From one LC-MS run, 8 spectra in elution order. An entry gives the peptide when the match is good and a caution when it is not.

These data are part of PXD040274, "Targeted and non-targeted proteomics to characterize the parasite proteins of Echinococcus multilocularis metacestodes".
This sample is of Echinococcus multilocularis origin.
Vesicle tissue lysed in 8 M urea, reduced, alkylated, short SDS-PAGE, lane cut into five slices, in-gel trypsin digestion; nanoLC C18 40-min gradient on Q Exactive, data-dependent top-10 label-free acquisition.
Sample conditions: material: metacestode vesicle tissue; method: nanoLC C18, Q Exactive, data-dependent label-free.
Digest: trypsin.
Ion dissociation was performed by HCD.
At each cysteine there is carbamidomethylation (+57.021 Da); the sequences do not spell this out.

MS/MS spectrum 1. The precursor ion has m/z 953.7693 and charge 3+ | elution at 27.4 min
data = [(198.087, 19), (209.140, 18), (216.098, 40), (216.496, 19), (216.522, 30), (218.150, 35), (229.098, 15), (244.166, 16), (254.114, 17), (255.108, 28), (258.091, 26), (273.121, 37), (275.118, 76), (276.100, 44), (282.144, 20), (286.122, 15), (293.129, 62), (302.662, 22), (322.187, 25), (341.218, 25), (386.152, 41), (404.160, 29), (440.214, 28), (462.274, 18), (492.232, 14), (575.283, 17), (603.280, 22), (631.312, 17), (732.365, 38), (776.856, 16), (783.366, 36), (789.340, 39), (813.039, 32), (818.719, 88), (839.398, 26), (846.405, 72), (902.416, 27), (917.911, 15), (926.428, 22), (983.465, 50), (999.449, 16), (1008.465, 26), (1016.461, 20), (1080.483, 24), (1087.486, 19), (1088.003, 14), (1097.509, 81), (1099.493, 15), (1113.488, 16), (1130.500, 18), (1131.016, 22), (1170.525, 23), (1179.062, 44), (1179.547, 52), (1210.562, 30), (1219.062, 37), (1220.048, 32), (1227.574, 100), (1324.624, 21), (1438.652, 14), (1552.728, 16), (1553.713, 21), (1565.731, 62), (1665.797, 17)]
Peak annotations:
- y22++, 1227.574
- y9, 1097.509
- y7, 846.405
- y8, 983.465
- b3, 276.100
- y21++, 1179.062
- b4-H2O, 386.152
- SQ internal, 216.098
- y6, 732.365
- y2-NH3, 273.121
- y22-NH3++, 1219.062
- y10, 1210.562
- b4, 404.160
- PPSSA internal, 440.214
- b3-H2O, 258.091
- y9-NH3, 1080.483
- y21-NH3++, 1170.525
- y16++, 926.428
- y11, 1324.624
- PPS internal, 282.144
- SQ-H2O internal, 198.087
- y20++, 1130.500
- y5, 631.312
- y14, 1665.797
- y13, 1552.728
- y17-NH3++, 999.449
- y13++, 776.856
- y16-NH3++, 917.911
- y12, 1438.652
- y8++, 492.232
Sequence: MGSQPPSSAYGEINNNINHNTNNLDR at M+2 (confidence 99%)
Mods: none
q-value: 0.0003
From protein: Btz domain-containing protein (EmuJ_001058520, A0A068YHT0)
Residues: 324-349
Protein's organism: Echinococcus multilocularis

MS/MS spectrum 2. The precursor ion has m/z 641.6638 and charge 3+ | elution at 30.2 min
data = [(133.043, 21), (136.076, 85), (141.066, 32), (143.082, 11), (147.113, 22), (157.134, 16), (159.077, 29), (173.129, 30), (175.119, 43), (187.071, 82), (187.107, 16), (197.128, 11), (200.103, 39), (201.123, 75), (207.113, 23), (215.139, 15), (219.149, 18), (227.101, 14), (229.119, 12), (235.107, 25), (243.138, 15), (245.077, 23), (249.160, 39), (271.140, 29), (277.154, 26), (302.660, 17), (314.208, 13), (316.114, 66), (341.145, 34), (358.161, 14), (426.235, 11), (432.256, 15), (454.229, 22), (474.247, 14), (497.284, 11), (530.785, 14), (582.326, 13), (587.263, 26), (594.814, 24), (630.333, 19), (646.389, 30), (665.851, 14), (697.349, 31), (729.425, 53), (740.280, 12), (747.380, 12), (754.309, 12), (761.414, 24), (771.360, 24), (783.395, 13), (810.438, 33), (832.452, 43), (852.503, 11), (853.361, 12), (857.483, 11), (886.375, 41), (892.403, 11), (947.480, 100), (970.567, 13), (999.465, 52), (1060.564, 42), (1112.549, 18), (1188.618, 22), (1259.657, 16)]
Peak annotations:
- y8, 947.480
- immonium Y, 136.076
- b2, 187.071
- ID-CO internal, 201.123
- b3, 316.114
- y7, 832.452
- y1, 175.119
- y9, 1060.564
- LY-CO internal, 249.160
- AAG internal, 200.103
- y5, 646.389
- a2, 159.077
- AAGA internal, 271.140
- LY internal, 277.154
- YA internal, 235.107
- y6, 761.414
- y11++, 594.814
- YA-CO internal, 207.113
- DE internal, 245.077
- y11, 1188.618
- y12++, 630.333
- y12, 1259.657
- TI internal, 215.139
- y3, 432.256
- y13++, 665.851
- y9++, 530.785
- DEL internal, 358.161
- y8++, 474.247
- y14++, 747.380
- ID internal, 229.119
- TI-H2O internal, 197.128
- AA internal, 143.082
Sequence: ADELYAAGAIDADTIKER at M+1 (confidence 90%)
Mods: none
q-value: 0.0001
From protein: Spectrin alpha actinin (EmuJ_000151600, A0A087VZH0)
Residues: 1683-1700
Protein's organism: Echinococcus multilocularis

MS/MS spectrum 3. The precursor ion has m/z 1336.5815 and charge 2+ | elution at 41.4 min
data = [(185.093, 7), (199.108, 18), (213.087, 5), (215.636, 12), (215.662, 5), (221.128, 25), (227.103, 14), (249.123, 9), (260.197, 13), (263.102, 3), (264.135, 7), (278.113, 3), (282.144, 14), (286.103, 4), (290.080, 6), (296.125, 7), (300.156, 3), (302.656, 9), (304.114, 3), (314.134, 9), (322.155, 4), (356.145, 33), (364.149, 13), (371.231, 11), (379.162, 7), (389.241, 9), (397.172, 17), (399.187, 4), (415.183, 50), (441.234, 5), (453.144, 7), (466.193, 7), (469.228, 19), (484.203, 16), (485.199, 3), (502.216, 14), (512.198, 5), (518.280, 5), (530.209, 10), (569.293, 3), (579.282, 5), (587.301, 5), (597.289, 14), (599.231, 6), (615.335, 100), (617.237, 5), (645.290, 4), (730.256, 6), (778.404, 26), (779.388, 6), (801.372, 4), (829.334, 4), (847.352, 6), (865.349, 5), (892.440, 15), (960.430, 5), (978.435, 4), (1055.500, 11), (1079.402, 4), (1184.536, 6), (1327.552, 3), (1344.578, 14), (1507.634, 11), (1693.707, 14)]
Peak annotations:
- y5, 615.335
- DPTT internal, 415.183
- PEE internal, 356.145
- y6, 778.404
- a2, 221.128
- PEEL internal, 469.228
- PT internal, 199.108
- y7, 892.440
- y12, 1693.707
- PE internal, 227.103
- PTT-H2O internal, 282.144
- y10, 1344.578
- PTTDS internal, 502.216
- b3, 364.149
- y2, 260.197
- y11, 1507.634
- y8, 1055.500
- y3-H2O, 371.231
- y3, 389.241
- DPT internal, 314.134
- b2, 249.123
- YCE internal, 453.144
- DPT-H2O internal, 296.125
- DP-CO internal, 185.093
- y12++, 847.352
- CE internal, 290.080
- y9, 1184.536
- b8, 865.349
- y4, 518.280
- b9-H2O, 960.430
- DP internal, 213.087
- b6-H2O, 645.290
- b9, 978.435
- TDS-H2O internal, 286.103
- PTT internal, 300.156
- TDS internal, 304.114
- YN internal, 278.113
- FD internal, 263.102
- precursor-NH3++, 1327.552
Sequence: TFDPTTDSIWYCEYNYPEELK at M+1 (confidence 99%)
Mods: only the fixed ones
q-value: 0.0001
From protein: Eukaryotic translation elongation factor 1 (EmuJ_000113800, A0A087VYS3)
Residues: 298-318
Protein's organism: Echinococcus multilocularis

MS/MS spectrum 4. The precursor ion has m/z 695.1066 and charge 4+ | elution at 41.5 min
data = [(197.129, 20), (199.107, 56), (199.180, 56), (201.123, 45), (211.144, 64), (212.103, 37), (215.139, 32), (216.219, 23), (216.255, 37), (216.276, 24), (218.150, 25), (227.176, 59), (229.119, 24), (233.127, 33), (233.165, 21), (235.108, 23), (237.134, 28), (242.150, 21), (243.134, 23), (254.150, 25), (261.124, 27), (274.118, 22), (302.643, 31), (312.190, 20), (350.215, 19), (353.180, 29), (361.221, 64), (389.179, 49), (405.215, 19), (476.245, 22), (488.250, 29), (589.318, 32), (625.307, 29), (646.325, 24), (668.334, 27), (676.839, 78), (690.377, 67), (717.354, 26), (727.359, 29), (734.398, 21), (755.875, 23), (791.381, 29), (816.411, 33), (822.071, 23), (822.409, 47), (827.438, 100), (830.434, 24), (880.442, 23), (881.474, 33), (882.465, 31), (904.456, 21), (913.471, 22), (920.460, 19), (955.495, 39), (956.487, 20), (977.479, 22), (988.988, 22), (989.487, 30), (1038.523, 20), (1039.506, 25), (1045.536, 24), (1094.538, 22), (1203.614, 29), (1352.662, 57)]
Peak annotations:
- y7, 827.438
- y11++, 676.839
- y6, 690.377
- y3, 361.221
- b2, 211.144
- y11, 1352.662
- PYQ internal, 389.179
- y20+++ isotope, 822.409
- y8, 955.495
- y16++ isotope, 989.487
- y12++, 727.359
- PYQV internal, 488.250
- PYQVH internal, 625.307
- y20+++, 822.071
- y4, 476.245
- y16++, 988.988
- y17++, 1038.523
- b3, 312.190
- y15++, 920.460
- y7-H2O++, 405.215
Sequence: LPTPYQVHSWLTPNWQHTLDSVR at M+2 (confidence 98%)
Mods: none
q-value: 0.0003
From protein: Eukaryotic translation initiation (EmuJ_000129400, A0A087VYW1)
Residues: 300-322
Protein's organism: Echinococcus multilocularis

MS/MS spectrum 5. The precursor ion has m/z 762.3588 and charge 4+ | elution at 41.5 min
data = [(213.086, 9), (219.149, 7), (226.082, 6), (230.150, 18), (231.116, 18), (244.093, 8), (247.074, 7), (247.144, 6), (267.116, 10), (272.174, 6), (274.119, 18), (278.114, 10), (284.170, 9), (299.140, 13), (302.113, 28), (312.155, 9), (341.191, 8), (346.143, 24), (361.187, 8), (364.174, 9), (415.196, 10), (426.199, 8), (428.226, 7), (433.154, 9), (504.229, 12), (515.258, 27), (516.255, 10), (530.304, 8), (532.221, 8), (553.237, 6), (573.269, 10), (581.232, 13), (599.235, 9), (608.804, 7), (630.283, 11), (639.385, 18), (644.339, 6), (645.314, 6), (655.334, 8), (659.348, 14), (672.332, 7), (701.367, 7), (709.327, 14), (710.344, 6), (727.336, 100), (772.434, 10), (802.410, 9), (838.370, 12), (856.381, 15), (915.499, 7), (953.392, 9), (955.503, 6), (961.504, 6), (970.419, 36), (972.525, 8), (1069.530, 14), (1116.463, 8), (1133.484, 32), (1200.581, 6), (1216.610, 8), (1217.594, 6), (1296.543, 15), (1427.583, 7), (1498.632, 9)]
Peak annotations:
- y7, 727.336
- y9, 970.419
- y10, 1133.484
- DW internal, 302.113
- y5, 515.258
- b3, 346.143
- b2, 231.116
- TK internal, 230.150
- DW-CO internal, 274.119
- y8, 856.381
- y11, 1296.543
- y7-H2O, 709.327
- PDSSGH internal, 581.232
- y8-H2O, 838.370
- a4, 504.229
- y6, 630.283
- YN internal, 278.114
- DWI internal, 415.196
- PDVNF internal, 573.269
- y9-NH3, 953.392
- PD internal, 213.086
- PDV internal, 312.155
- y2, 284.170
- y13, 1498.632
- y7++, 364.174
- MDW internal, 433.154
- NE internal, 244.093
- PDVN internal, 426.199
- y3, 341.191
- b4, 532.221
- y10-NH3, 1116.463
- VNF internal, 361.187
- y12, 1427.583
- PDVNFV internal, 672.332
- FV-CO internal, 219.149
- MD internal, 247.074
- y4, 428.226
- NE-H2O internal, 226.082
- b5, 645.314
- FV internal, 247.144
Sequence: VMDWITKPDVNFVAMYYNEPDSSGHK at M+3 (confidence 98%)
Mods: none
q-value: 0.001
From protein: Ectonucleotide pyrophosphatase:phosphodiesterase (EmuJ_001135700, A0A068YFN2)
Residues: 191-216
Protein's organism: Echinococcus multilocularis

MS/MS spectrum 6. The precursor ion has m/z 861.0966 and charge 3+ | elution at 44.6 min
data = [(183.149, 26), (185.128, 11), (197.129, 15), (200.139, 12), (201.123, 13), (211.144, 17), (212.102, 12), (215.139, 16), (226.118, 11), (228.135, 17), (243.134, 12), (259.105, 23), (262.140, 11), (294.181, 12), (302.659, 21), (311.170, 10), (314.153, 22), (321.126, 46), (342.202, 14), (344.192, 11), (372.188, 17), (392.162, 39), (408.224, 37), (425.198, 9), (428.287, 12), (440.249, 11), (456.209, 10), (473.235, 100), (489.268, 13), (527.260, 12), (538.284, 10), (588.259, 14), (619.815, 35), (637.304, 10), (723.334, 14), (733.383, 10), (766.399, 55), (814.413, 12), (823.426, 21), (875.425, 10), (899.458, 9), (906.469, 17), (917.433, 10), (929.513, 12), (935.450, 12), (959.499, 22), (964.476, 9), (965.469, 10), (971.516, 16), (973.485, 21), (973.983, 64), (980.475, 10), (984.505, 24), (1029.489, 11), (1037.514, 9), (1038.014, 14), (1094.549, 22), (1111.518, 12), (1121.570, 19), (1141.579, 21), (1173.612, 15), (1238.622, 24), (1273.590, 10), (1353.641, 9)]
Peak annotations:
- y4, 473.235
- y14-NH3++, 766.399
- PPVN internal, 408.224
- y11++, 619.815
- y11, 1238.622
- b3, 259.105
- y15++, 823.426
- y10, 1141.579
- b4, 372.188
- IID internal, 342.202
- y5, 588.259
- b9, 935.450
- PPV internal, 294.181
- y15-H2O++, 814.413
- a4, 344.192
- y2, 262.140
- b9-H2O, 917.433
- PVN internal, 311.170
- PPTEI internal, 538.284
- y4-NH3, 456.209
Sequence: SGNLLSDFTPPVNPPTEIIDPNDK at M+1 (confidence 75%) or SGNLLSDFTPPVN(deam)PPTEIIDPNDK (confidence 15%)
From protein: Calnexin (EmuJ_000875100, A0A068YFY2)
Residues: 249-272
Protein's organism: Echinococcus multilocularis

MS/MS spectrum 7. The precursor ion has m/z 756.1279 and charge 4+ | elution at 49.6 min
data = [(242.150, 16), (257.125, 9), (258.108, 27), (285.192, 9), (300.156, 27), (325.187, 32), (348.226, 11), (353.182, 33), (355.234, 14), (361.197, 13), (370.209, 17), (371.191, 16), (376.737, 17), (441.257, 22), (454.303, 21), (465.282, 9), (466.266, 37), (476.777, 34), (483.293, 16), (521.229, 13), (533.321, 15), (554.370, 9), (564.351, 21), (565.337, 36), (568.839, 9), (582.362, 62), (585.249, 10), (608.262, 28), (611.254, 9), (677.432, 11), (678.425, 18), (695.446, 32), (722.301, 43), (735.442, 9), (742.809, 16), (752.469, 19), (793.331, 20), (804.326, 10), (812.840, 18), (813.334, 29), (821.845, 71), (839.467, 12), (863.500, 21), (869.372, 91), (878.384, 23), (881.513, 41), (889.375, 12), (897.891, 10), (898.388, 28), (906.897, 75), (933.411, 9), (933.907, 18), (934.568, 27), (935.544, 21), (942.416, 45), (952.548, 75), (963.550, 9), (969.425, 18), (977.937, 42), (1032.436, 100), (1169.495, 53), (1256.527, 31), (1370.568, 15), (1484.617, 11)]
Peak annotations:
- y7, 1032.436
- y6, 869.372
- y15++, 906.897
- b10, 952.548
- y13++, 821.845
- b6, 582.362
- y8, 1169.495
- y16++, 942.416
- y5, 722.301
- y17++, 977.937
- b9, 881.513
- b5-NH3, 466.266
- b6-NH3, 565.337
- b4-NH3, 353.182
- b7, 695.446
- y9, 1256.527
- y13-NH3++, 813.334
- y4, 608.262
- y15-NH3++, 898.388
- IGE internal, 300.156
- GEA internal, 258.108
- y14++, 878.384
- b9-H2O, 863.500
- b6-H2O, 564.351
- y12++, 793.331
- b8, 752.469
- y16-NH3++, 933.907
- y17-NH3++, 969.425
- b7-NH3, 678.425
- y13-H2O++, 812.840
- b4, 370.209
- b5, 483.293
- y11++, 742.809
- AGI internal, 242.150
- IGEA internal, 371.191
- y10, 1370.568
- AGIL internal, 355.234
- y2, 361.197
- y3, 521.229
- b7-H2O, 677.432
- y11, 1484.617
- y8++, 585.249
- y15-H2O++, 897.891
- a6, 554.370
- b8-NH3, 735.442
- b5-H2O, 465.282
- b3, 257.125
- y16-H2O++, 933.411
Sequence: QAGILVIGEAIAAGLGTNNSHYFNSCWR at M+2 (confidence 99%)
Mods: only the fixed ones
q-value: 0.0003
From protein: dihydropyrimidinase (EmuJ_000953400, A0A068YBB3)
Residues: 276-303
Protein's organism: Echinococcus multilocularis

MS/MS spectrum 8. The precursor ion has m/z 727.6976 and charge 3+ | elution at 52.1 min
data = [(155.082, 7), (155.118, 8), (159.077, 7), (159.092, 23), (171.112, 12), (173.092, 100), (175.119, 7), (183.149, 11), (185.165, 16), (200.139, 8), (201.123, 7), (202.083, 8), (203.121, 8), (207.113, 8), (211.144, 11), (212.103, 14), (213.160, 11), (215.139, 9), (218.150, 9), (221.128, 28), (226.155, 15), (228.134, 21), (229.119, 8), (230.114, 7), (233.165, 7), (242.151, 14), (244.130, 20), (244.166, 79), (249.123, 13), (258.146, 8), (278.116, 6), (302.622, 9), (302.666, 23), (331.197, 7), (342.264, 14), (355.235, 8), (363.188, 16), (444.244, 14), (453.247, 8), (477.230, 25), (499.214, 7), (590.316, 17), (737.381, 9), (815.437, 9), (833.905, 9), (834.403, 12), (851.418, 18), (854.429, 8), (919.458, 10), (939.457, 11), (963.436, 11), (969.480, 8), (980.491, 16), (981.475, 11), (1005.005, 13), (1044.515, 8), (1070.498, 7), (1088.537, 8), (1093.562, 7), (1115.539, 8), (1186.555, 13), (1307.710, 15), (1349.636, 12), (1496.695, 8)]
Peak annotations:
- b2, 173.092
- y4, 477.230
- GLG internal, 228.134
- b3, 244.130
- y7, 851.418
- y5, 590.316
- y3, 363.188
- y18++, 1005.005
- y10, 1186.555
- y11, 1349.636
- y7-NH3, 834.403
- y6, 737.381
- y14++, 833.905
- y12, 1496.695
- y2-H2O, 258.146
- y17++, 969.480
- y9, 1115.539
- YALE(na) internal, 499.214
- y4-H2O++, 230.114
- b2-H2O, 155.082
Sequence: TAATGLGLFYALENFINSEK plus a sodium ion in place of a proton (+21.982 Da), site not determined (confidence 90%)
From protein: Glutamate dehydrogenase (A0A068Y8H1)
Residues: 235-254
Protein's organism: Echinococcus multilocularis